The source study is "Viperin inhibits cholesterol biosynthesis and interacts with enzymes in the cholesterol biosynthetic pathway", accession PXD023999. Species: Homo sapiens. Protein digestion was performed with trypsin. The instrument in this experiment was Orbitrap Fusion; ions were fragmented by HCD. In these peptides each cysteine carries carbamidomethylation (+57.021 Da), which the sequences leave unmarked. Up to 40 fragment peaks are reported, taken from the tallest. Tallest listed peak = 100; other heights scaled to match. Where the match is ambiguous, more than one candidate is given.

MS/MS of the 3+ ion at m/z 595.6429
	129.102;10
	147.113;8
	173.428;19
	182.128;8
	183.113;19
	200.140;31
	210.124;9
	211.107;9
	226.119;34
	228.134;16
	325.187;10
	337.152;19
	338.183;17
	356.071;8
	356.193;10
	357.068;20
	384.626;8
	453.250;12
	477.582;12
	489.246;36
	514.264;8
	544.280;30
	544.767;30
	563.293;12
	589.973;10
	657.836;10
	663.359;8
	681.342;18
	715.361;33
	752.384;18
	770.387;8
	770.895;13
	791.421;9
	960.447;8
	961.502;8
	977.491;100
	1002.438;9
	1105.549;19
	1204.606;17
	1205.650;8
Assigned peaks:
544.280,y5
681.342,y6 +H
752.384,y7 +A
977.491,y9 +PQ
489.246,y9^2
1105.549,y10 +Q
1204.606,y11 +V
715.361,y13^2 +PQ
228.134,b2 +QV
356.193,b3 +Q
453.250,b4 +P
960.447,y9-17
544.767,y10-17^2
657.836,y12-18^2
770.387,y14-18^2
770.895,y14-17^2
210.124,b2-18
211.107,b2-17
338.183,b3-18
563.293,b5-18
200.140,a2
589.973,p-17^3
226.119,internal-QP
325.187,internal-VQP
Best candidate: QVQPQVQPQAHSQGPR (high)
Modified residues: none
Formula: C75H121N27O24
Theoretical neutral mass: 1783.9078 Da
Error: -0.5 ppm
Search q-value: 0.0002
Source protein: Cip1-interacting zinc finger protein (CIZ1, Q9ULV3)
Position in protein: 374-389